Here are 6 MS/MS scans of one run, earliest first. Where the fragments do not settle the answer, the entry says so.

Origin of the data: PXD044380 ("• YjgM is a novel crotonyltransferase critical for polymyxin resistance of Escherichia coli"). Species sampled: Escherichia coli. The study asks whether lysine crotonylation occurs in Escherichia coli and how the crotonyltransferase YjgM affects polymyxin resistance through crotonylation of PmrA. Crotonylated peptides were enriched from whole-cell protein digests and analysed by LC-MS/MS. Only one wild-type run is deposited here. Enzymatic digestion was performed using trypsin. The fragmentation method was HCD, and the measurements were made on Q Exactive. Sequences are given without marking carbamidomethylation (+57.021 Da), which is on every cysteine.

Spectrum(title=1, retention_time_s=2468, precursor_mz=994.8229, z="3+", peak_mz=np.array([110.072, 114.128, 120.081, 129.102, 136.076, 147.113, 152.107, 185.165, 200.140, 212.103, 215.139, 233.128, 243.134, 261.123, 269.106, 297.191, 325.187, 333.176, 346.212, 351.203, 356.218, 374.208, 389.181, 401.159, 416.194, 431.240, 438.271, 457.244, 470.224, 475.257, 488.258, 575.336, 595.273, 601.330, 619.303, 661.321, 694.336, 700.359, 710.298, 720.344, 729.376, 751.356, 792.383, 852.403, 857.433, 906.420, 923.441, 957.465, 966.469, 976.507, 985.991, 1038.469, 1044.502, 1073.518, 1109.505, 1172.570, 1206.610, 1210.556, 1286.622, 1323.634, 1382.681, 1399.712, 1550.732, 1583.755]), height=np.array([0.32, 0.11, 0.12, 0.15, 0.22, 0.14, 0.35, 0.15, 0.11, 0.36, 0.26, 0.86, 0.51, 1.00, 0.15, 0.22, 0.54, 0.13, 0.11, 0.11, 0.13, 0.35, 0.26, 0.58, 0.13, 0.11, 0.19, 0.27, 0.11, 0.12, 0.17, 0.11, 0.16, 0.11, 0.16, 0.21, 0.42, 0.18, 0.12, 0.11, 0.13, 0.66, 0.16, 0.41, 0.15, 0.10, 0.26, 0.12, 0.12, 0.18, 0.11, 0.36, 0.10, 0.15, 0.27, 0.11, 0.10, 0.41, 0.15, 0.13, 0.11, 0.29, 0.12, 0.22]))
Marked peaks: 401.159 [y3 +HMN]; 694.336 [y5 +PK[Crotonyl]]; 751.356 [y6 +G]; 852.403 [y7 +T]; 923.441 [y8 +A]; 1038.469 [y9 +D]; 1109.505 [y10 +A]; 1210.556 [y11 +T]; 1323.634 [y12 +I]; 1583.755 [y14 +PY]; 792.383 [y14^2]; 243.134 [b2 +IE]; 356.218 [b3 +L]; 729.376 [b7]; 857.433 [b8 +Q]; 1073.518 [b10 +TD]; 1172.570 [b11 +V]; 1286.622 [b12 +N]; 1399.712 [b13 +L]; 906.420 [y8-NH3]; 1382.681 [b13-NH3]; 215.139 [a2]; 233.128 [internal PY-CO]; 261.123 [internal PY]; 269.106 [internal HM]; 325.187 [internal NLP]; 351.203 [internal GPK[Crotonyl]]; 374.208 [internal LPY]; 431.240 [internal PK[Crotonyl]H]; 475.257 [internal PYIT]; 488.258 [internal GPK[Crotonyl]H]; 661.321 [internal PYITAD]; 110.072 [H immonium]; 136.076 [Y immonium]
Plausible peptides: {"IELSSAQQTDVNLPYITADATGPK[Crotonyl]HMN": "90%"}
Modified residues: crotonylation on K24
Theoretical neutral mass: 2981.4441 Da
Precursor error: +0.9 ppm
Bonds covered: 17 of 26
Neutral mass: 2981.447 Da
Specificity: one end was not made by the enzyme

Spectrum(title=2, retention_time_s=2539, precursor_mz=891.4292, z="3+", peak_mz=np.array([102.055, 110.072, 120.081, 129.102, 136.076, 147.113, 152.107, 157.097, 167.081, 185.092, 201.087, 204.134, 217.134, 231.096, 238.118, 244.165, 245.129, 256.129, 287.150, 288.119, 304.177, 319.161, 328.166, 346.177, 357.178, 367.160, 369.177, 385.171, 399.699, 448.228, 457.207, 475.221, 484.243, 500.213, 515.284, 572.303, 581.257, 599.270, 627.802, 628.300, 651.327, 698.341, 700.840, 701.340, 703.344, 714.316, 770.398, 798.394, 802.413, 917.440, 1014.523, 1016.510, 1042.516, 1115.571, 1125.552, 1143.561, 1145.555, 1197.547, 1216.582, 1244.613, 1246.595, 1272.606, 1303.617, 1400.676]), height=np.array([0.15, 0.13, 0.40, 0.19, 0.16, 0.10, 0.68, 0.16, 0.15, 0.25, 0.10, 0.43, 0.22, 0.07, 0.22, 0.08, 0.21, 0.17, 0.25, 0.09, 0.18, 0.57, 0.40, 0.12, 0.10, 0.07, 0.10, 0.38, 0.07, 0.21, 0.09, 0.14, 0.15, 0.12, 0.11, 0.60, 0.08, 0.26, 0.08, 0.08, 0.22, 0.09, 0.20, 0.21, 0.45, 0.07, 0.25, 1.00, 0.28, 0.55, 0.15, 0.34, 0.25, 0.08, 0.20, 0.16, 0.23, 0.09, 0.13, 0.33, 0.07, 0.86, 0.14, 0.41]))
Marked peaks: 147.113 [y1 +K]; 204.134 [y2 +G]; 319.161 [y3 +N[Deamidated]]; 515.284 [y4 +K[Crotonyl]]; 572.303 [y5 +G]; 703.344 [y6 +M]; 802.413 [y7 +V]; 917.440 [y8 +D]; 1016.510 [y9 +V]; 1145.555 [y10 +E]; 1216.582 [y11 +A]; 1303.617 [y12 +S]; 1400.676 [y13 +P]; 700.840 [y13^2]; 304.177 [b2 +FR]; 651.327 [b5 +PSY]; 798.394 [b6 +F]; 399.699 [b6^2]; 448.228 [b7^2 +P]; 1042.516 [b8 +F]; 1143.561 [b9 +T]; 1272.606 [b10 +E]; 129.102 [y1-H2O]; 287.150 [b2-NH3]; 1125.552 [b9-H2O]; 627.802 [b10-H2O^2]; 770.398 [a6]; 1014.523 [a8]; 1115.571 [a9]; 1244.613 [a10]; 157.097 [internal PS-CO]; 167.081 [internal PS-H2O]; 185.092 [internal PS]; 201.087 [internal AE]; 217.134 [internal FP-CO]; 231.096 [internal TE]; 238.118 [internal PSA-H2O]; 245.129 [internal FP]; 256.129 [internal PSA]; 288.119 [internal SAE]; 328.166 [internal PFT-H2O]; 346.177 [internal PFT]; 369.177 [internal GK[Crotonyl]N[Deamidated]]; 385.171 [internal EPSA]; 475.221 [internal PFTE]; 484.243 [internal PSAEV]; 599.270 [internal PSAEVD]; 102.055 [E immonium]; 120.081 [F immonium]; 136.076 [Y immonium]; 628.300 [b10-H2O^2 M+1]; 701.340 [y13^2 M+1]
Plausible peptides: {"FRPSYFPFTEPSAEVDVMGK[Crotonyl]N[Deamidated]GK": "40%"}
Neutral mass: 2671.266 Da

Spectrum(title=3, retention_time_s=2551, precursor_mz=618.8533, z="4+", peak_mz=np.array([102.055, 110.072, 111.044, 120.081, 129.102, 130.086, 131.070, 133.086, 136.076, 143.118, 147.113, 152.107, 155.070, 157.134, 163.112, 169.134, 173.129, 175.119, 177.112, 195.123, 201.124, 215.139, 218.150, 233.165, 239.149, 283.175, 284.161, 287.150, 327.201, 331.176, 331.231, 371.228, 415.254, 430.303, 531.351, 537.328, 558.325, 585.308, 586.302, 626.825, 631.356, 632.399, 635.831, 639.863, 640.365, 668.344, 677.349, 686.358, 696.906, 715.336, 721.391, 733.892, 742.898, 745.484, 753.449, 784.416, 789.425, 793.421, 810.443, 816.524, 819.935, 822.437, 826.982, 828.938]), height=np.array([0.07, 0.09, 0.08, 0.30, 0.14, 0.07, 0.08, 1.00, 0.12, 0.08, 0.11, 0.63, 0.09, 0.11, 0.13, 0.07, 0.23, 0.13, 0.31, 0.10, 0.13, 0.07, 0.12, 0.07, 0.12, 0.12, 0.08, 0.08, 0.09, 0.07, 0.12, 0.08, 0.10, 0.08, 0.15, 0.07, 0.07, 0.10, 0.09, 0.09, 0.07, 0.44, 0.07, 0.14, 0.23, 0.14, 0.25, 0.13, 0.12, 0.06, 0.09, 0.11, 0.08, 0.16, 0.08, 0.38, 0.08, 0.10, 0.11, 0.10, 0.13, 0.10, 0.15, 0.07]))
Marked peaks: 147.113 [y1 +K]; 218.150 [y2 +A]; 331.231 [y3 +L]; 430.303 [y4 +V]; 531.351 [y5 +T]; 632.399 [y6 +T]; 745.484 [y7 +I]; 816.524 [y8 +A]; 371.228 [b4]; 585.308 [b11^2]; 635.831 [b12^2 +T]; 686.358 [b13^2 +T]; 742.898 [b14^2 +L]; 793.421 [b15^2 +T]; 828.938 [b16^2 +A]; 130.086 [y1-NH3]; 201.124 [y2-NH3]; 626.825 [b12-H2O^2]; 677.349 [b13-H2O^2]; 733.892 [b14-H2O^2]; 784.416 [b15-H2O^2]; 819.935 [b16-H2O^2]; 129.102 [a2]; 415.254 [internal ITTV]; 110.072 [H immonium]
Plausible peptides: {"VGTIGHVDHGK[Crotonyl]TTLTAAITTVLAK": "90%"}
Modified residues: crotonylation on K11
Theoretical neutral mass: 2471.3748 Da
Precursor error: +3.8 ppm
Bonds covered: 14 of 23
Neutral mass: 2471.384 Da
Specificity: one end was not made by the enzyme

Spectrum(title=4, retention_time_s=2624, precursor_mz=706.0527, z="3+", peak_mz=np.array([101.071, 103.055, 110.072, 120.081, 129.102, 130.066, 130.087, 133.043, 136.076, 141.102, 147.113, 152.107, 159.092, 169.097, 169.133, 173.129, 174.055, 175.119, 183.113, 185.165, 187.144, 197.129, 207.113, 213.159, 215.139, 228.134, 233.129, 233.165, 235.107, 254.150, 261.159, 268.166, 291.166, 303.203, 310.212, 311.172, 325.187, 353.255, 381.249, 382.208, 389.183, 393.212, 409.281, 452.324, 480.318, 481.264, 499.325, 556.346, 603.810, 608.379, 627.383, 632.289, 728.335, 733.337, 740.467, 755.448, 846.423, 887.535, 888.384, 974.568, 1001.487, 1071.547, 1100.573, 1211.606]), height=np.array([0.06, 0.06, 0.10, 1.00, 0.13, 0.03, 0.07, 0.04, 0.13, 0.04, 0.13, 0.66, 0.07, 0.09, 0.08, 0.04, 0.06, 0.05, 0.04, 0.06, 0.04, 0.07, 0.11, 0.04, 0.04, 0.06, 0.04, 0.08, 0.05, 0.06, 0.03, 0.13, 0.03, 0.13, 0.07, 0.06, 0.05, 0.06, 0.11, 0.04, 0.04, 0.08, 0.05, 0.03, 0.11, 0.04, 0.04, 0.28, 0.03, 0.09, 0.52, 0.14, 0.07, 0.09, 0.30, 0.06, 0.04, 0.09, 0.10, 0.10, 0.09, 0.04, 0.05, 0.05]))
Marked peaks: 147.113 [y1 +K]; 303.203 [y3 +GV]; 152.107 [y3^2]; 499.325 [y4 +K[Crotonyl]]; 556.346 [y5 +G]; 627.383 [y6 +A]; 740.467 [y7 +I]; 887.535 [y8 +F]; 974.568 [y9 +S]; 169.097 [b2 +AP]; 268.166 [b3 +V]; 381.249 [b4 +I]; 480.318 [b5 +V]; 608.379 [b6 +Q]; 755.448 [b7 +F]; 1071.547 [b11]; 129.102 [y1-H2O]; 130.087 [y1-NH3]; 1211.606 [b13-H2O]; 141.102 [a2]; 353.255 [a4]; 452.324 [a5]; 169.133 [internal PV-CO]; 185.165 [internal VI-CO]; 197.129 [internal PV]; 207.113 [internal FS-CO]; 213.159 [internal VI]; 228.134 [internal VQ]; 233.165 [internal FI-CO]; 235.107 [internal FS]; 254.150 [internal GK[Crotonyl]]; 261.159 [internal FI]; 310.212 [internal PVI]; 311.172 [internal GK[Crotonyl]G]; 325.187 [internal AGK[Crotonyl]]; 382.208 [internal AGK[Crotonyl]G]; 409.281 [internal PVIV]; 101.071 [Q immonium]; 120.081 [F immonium]
Plausible peptides: {"APVIVQFSN[Deamidated]GGASFIAGK[Crotonyl]GVK": "90%"}
Modified residues: deamidation on N9 and crotonylation on K18
Theoretical neutral mass: 2115.1364 Da
Precursor error: -0.1 ppm
Bonds covered: 15 of 20
Neutral mass: 2115.136 Da

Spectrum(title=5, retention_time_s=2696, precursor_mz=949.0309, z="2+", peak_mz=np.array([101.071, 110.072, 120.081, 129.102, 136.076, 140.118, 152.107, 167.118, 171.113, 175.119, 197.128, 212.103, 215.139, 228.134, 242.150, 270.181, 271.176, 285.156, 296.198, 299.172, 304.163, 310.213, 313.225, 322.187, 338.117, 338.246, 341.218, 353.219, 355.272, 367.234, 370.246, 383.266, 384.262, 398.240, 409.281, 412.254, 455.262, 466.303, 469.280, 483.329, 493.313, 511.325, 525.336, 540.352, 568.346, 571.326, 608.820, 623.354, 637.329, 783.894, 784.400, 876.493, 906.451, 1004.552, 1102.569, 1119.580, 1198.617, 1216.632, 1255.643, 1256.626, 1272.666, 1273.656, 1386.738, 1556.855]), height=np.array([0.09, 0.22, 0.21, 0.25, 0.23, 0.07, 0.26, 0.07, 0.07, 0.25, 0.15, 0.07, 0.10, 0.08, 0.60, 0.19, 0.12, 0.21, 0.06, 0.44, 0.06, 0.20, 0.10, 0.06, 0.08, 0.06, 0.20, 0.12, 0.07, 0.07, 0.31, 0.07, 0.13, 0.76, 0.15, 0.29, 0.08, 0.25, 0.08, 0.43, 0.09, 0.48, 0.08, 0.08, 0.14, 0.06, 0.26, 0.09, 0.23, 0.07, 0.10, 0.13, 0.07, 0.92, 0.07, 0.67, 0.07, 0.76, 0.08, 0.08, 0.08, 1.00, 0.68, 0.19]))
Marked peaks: 175.119 [y1 +R]; 322.187 [y2 +F]; 623.354 [y5 +STL]; 876.493 [y7 +GK[Crotonyl]]; 1004.552 [y9 +GA]; 1119.580 [y10 +N[Deamidated]]; 1216.632 [y11 +P]; 608.820 [y11^2]; 1273.656 [y12 +G]; 637.329 [y12^2]; 1386.738 [y13 +I]; 1556.855 [y15 +GI]; 242.150 [b3 +GAI]; 341.218 [b4 +V]; 398.240 [b5 +G]; 511.325 [b6 +I]; 1198.617 [y11-H2O]; 1255.643 [y12-H2O]; 1256.626 [y12-NH3]; 493.313 [b6-H2O]; 101.071 [a2]; 313.225 [a4]; 370.246 [a5]; 483.329 [a6]; 171.113 [internal GI]; 197.128 [internal TL-H2O]; 215.139 [internal TL]; 270.181 [internal IVG]; 383.266 [internal IVGI]; 120.081 [F immonium]
Plausible peptides: {"GAIVGIIGPN[Deamidated]GAGK[Crotonyl]STLFR": "90%"}
Modified residues: deamidation on N10 and crotonylation on K14
Theoretical neutral mass: 1896.0469 Da
Precursor error: +0.2 ppm
Bonds covered: 12 of 18
Neutral mass: 1896.047 Da

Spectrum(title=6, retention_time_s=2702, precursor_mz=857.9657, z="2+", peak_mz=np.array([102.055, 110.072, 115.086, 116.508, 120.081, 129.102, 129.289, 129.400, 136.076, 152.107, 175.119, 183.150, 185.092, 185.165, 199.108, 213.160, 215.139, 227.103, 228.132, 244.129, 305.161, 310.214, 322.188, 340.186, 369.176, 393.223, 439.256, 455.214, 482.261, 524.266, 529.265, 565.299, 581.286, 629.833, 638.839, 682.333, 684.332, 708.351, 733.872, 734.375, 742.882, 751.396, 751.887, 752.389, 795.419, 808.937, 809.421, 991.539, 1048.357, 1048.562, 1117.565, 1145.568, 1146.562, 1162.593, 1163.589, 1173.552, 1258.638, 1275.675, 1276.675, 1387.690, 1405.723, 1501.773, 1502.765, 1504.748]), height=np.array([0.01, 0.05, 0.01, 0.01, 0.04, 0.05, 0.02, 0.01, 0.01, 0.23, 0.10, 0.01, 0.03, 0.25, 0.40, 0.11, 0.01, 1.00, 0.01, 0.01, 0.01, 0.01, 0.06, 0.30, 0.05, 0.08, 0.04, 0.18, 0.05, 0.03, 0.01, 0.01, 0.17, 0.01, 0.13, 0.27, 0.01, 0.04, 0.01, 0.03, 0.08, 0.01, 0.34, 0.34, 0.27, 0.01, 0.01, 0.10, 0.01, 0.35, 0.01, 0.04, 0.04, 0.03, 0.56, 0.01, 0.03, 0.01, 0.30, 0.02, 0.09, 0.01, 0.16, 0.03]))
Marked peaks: 175.119 [y1 +R]; 322.188 [y2 +F]; 393.223 [y3 +A]; 524.266 [y4 +M]; 581.286 [y5 +G]; 682.333 [y6 +T]; 795.419 [y7 +L]; 991.539 [y8 +K[Crotonyl]]; 1048.562 [y9 +G]; 1163.589 [y10 +N[Deamidated]]; 1276.675 [y11 +L]; 638.839 [y11^2]; 1405.723 [y12 +E]; 1502.765 [y13 +P]; 751.887 [y13^2]; 213.160 [b2 +VL]; 310.214 [b3 +P]; 439.256 [b4 +E]; 305.161 [y2-NH3]; 1145.568 [y10-H2O]; 1146.562 [y10-NH3]; 629.833 [y11-H2O^2]; 742.882 [y13-H2O^2]; 185.165 [a2]; 199.108 [internal PE-CO]; 215.139 [internal LT]; 227.103 [internal PE]; 340.186 [internal LPE]; 369.176 [internal N[Deamidated]GK[Crotonyl]]; 455.214 [internal PELN[Deamidated]]; 482.261 [internal LN[Deamidated]GK[Crotonyl]]; 102.055 [E immonium]; 120.081 [F immonium]; 752.389 [y13^2 M+1]
Plausible peptides: {"VLPELN[Deamidated]GK[Crotonyl]LTGMAFR": "90%"}
Modified residues: deamidation on N6 and crotonylation on K8
Theoretical neutral mass: 1713.9124 Da
Precursor error: +2.6 ppm
Bonds covered: 13 of 14
Neutral mass: 1713.917 Da